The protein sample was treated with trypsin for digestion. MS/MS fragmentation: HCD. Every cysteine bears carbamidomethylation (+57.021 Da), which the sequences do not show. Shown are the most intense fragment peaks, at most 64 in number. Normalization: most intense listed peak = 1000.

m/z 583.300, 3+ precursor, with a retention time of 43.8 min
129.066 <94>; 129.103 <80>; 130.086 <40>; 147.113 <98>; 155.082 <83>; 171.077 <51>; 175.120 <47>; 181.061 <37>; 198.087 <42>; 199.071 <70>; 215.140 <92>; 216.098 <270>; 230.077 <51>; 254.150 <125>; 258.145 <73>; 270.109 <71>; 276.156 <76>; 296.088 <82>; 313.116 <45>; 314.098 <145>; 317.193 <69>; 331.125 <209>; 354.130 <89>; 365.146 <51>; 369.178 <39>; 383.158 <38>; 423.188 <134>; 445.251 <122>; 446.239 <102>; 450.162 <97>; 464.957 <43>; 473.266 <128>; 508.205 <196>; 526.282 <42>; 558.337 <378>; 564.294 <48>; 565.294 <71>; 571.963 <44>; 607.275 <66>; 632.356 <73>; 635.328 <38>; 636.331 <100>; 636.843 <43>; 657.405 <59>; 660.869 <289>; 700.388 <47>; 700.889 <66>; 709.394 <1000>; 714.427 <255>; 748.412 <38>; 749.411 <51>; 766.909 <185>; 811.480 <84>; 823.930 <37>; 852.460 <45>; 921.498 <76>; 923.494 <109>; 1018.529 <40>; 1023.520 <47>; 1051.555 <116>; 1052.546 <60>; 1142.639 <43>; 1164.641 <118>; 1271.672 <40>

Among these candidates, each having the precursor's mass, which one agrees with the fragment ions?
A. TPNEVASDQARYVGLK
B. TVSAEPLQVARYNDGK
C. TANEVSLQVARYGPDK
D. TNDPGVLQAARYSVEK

D.

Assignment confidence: 90%
Peak annotations: y1-H2O (129.103); y1-NH3 (130.086); y1 (147.113); int(PG) (155.082); b2-H2O (198.087); b2-NH3 (199.071); b2 (216.098); int(ND) (230.077); int(PGV) (254.150); y2-H2O (258.145); int(DPG) (270.109); y2 (276.156); b3-H2O (313.116); b3-NH3 (314.098); b3 (331.125); int(DPGV) (369.178); y13³⁺ (473.266); y9²⁺ (526.282); y11²⁺ (632.356); y12²⁺ (660.869); y13-H2O²⁺ (700.388); y13-H2O²⁺+i (700.889); y13²⁺ (709.394); y14²⁺ (766.909); y15²⁺ (823.930); y7 (852.460); y8 (923.494); y9 (1051.555); y10 (1164.641)